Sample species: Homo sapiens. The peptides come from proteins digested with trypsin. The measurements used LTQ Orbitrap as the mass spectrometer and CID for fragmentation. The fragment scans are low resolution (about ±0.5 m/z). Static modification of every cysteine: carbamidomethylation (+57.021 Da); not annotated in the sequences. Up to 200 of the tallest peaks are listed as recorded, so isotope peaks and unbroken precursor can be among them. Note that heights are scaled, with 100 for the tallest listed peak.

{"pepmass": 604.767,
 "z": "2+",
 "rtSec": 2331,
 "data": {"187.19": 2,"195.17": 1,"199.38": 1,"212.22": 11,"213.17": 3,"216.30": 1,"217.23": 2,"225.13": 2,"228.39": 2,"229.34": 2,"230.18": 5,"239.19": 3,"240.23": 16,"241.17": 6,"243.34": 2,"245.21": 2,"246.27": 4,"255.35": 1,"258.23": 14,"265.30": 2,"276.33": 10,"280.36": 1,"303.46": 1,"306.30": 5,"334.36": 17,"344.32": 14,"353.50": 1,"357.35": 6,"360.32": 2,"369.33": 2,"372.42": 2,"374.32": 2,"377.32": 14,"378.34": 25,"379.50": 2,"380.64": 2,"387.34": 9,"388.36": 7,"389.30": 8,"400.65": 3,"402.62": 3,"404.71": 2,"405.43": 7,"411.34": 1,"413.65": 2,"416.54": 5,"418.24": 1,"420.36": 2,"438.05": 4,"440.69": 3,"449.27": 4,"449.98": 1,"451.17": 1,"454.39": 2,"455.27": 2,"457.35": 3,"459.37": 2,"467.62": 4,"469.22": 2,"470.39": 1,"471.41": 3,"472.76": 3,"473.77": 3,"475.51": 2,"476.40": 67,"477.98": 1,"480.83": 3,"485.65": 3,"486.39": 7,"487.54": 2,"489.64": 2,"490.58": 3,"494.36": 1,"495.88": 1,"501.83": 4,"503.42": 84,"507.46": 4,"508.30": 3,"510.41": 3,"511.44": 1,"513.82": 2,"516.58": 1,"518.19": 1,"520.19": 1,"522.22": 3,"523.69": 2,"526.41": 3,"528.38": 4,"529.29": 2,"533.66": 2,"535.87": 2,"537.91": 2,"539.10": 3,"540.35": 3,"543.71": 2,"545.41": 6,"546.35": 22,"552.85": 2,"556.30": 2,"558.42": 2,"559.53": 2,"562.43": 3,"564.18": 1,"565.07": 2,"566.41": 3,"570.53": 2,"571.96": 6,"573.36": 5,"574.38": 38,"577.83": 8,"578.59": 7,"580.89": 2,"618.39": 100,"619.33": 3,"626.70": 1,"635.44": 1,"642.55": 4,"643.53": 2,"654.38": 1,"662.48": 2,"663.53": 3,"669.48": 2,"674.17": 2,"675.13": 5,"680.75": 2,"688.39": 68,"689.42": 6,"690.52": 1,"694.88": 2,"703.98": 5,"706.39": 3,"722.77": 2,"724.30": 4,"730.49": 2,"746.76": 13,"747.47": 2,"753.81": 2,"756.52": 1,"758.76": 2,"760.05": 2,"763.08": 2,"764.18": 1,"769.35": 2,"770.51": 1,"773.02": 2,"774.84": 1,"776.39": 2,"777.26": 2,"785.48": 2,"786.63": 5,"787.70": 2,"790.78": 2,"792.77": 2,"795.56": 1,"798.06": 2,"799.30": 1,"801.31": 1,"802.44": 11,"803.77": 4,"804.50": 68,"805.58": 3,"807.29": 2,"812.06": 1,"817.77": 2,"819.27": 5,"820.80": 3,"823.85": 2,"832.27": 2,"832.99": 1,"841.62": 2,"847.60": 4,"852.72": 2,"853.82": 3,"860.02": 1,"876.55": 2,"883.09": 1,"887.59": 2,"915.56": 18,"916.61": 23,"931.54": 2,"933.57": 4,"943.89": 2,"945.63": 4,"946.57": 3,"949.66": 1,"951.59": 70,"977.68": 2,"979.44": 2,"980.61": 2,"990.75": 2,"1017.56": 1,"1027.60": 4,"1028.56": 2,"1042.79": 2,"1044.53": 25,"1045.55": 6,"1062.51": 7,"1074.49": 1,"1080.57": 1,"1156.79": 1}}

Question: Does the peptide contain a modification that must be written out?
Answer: None to report.

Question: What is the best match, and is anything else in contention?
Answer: QEFWDNLEK - very strong

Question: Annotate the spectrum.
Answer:
ion	m/z
y5	618.39
y4	503.42
y7	951.59
b5-H2O	688.39
y6	804.50
y7++	476.40
b4-NH3	574.38
b8-H2O	1044.53
b7-NH3	916.61
b7-H2O	915.56
b2-H2O	240.23
a3	377.32
b2	258.23
b6-H2O	802.44
y2	276.33
b3-H2O	387.34
y3	389.30
y4-NH3	486.39
a2	230.18
b4-H2O	573.36
b5	706.39
y5 isotope	619.33
y6 isotope	805.58
y4-NH3 isotope	487.54

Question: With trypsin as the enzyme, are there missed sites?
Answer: No.

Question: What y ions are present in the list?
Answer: y2, y3, y4, y5, y6 and y7.

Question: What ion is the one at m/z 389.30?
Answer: m/z 389.30 corresponds to y3, i.e. the last 3 residues (LEK), charge 1+.

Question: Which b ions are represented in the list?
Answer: b2 and b5.